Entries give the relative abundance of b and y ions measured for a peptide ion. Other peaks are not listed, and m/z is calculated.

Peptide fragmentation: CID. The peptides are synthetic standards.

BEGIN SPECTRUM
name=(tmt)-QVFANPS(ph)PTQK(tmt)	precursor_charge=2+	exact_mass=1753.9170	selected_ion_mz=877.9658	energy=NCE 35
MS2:
'376.276' '24' y1
'576.287' '2' y8^2
'604.366' '2' b3
'605.382' '2' y3
'675.403' '12' b4
'699.355' '32' y10^2
'702.435' '100' y4
'789.446' '3' b5
'869.433' '61' y5
'966.486' '2' y6
'1053.497' '94' b7
'1080.529' '3' y7
'1150.550' '3' b8
'1151.566' '7' y8
'1379.656' '10' b10
'1397.703' '6' y10
END SPECTRUM

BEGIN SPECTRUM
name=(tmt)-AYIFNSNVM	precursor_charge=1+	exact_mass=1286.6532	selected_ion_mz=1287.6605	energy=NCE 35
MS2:
'464.271' '13' b2
'577.355' '23' b3
'724.423' '19' b4
'838.466' '25' b5
'925.498' '18' b6
'987.460' '1' y8
'1039.541' '59' b7
'1138.609' '100' b8
END SPECTRUM

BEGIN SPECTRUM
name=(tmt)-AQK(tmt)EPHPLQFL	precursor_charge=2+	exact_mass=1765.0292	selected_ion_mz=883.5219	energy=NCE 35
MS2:
'301.207' '2' b1
'429.266' '2' b2
'506.813' '3' b5^2
'520.313' '1' y4
'575.343' '51' b6^2
'617.366' '33' y5
'623.869' '13' b7^2
'680.411' '28' b8^2
'744.440' '100' b9^2
'754.425' '7' y6
'786.524' '9' b3
'817.975' '64' b10^2
'851.477' '94' y7
'915.566' '63' b4
'980.520' '1' y8
'1012.619' '6' b5
'1149.678' '71' b6
'1246.731' '1' b7
'1337.778' '2' y9
'1465.836' '1' y10
END SPECTRUM

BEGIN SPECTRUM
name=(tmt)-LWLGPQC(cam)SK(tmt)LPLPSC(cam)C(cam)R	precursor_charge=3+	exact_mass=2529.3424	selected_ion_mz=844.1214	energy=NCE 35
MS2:
'248.094' '2' y3^2
'343.254' '29' b1
'396.678' '1' y6^2
'445.205' '2' y7^2
'495.180' '3' y3
'501.747' '5' y8^2
'529.334' '34' b2
'582.212' '2' y4
'642.418' '33' b3
'679.265' '40' y5
'680.376' '17' y9^2
'699.439' '22' b4
'723.892' '12' y10^2
'764.939' '63' b9^2
'792.349' '8' y6
'796.492' '6' b5
'803.907' '8' y11^2
'821.481' '100' b10^2
'867.936' '3' y12^2
'870.008' '7' b11^2
'889.402' '68' y7
'916.463' '13' y13^2
'924.550' '3' b6
'926.550' '57' b12^2
'944.973' '76' y14^2
'1001.515' '42' y15^2
'1002.486' '29' y8
'1018.592' '3' b14^2
'1084.581' '9' b7
'1094.555' '73' y16^2
'1098.607' '3' b15^2
'1171.613' '2' b8
'1178.623' '12' b16^2
'1359.744' '2' y9
'1446.776' '2' y10
'1528.871' '2' b9
'1734.865' '1' y12
END SPECTRUM

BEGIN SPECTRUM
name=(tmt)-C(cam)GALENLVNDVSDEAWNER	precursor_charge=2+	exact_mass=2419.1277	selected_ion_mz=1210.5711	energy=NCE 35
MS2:
'390.201' '8' b1
'418.204' '3' y3
'447.222' '8' b2
'518.259' '20' b3
'604.284' '8' y4
'631.344' '14' b4
'675.321' '27' y5
'760.386' '36' b5
'804.363' '80' y6
'830.882' '1' y14^2
'874.429' '35' b6
'919.390' '10' y7
'987.513' '44' b7
'1006.422' '32' y8
'1086.582' '42' b8
'1105.491' '100' y9
'1200.624' '5' b9
'1220.518' '8' y10
'1315.651' '76' b10
'1334.561' '34' y11
'1414.720' '24' b11
'1433.629' '23' y12
'1501.752' '7' b12
'1546.713' '15' y13
'1616.779' '46' b13
'1660.756' '28' y14
'1745.821' '12' b14
'1789.799' '12' y15
'1816.859' '6' b15
'1902.883' '7' y16
'1973.920' '2' y17
END SPECTRUM

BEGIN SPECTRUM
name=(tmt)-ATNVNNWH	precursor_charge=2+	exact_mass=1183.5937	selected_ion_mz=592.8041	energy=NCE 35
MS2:
'301.207' '3' b1
'342.156' '15' y2
'402.255' '3' b2
'456.199' '5' y3
'516.298' '18' b3
'570.242' '20' y4
'615.366' '18' b4
'669.310' '2' y5
'729.409' '24' b5
'783.353' '2' y6
'843.452' '72' b6
'884.401' '2' y7
'1029.531' '100' b7
END SPECTRUM

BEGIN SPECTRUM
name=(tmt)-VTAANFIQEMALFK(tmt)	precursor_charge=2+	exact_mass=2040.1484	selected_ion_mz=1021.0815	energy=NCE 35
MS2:
'329.239' '24' b1
'376.276' '37' y1
'430.286' '29' b2
'501.323' '41' b3
'523.344' '74' y2
'572.361' '47' b4
'636.428' '52' y3
'686.403' '71' b5
'707.465' '53' y4
'806.442' '10' y12^2
'833.472' '100' b6
'838.506' '62' y5
'856.966' '1' y13^2
'946.556' '82' b7
'967.548' '42' y6
'1074.615' '39' b8
'1095.607' '73' y7
'1203.657' '51' b9
'1208.691' '59' y8
'1334.698' '33' b10
'1355.760' '33' y9
'1405.735' '46' b11
'1469.802' '38' y10
'1518.819' '37' b12
'1540.839' '27' y11
'1611.877' '17' y12
'1665.887' '17' b13
'1712.924' '39' y13
END SPECTRUM

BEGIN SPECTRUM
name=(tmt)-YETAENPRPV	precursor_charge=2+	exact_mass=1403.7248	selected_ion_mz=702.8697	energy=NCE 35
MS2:
'215.139' '7' y2
'371.240' '3' y3
'393.234' '23' b1
'468.293' '39' y4
'522.276' '46' b2
'582.336' '100' y5
'595.804' '96' b8^2
'623.324' '20' b3
'644.330' '16' b9^2
'711.378' '7' y6
'782.416' '14' y7
'823.404' '99' b5
'883.463' '46' y8
'937.446' '87' b6
'1012.506' '30' y9
'1034.499' '4' b7
END SPECTRUM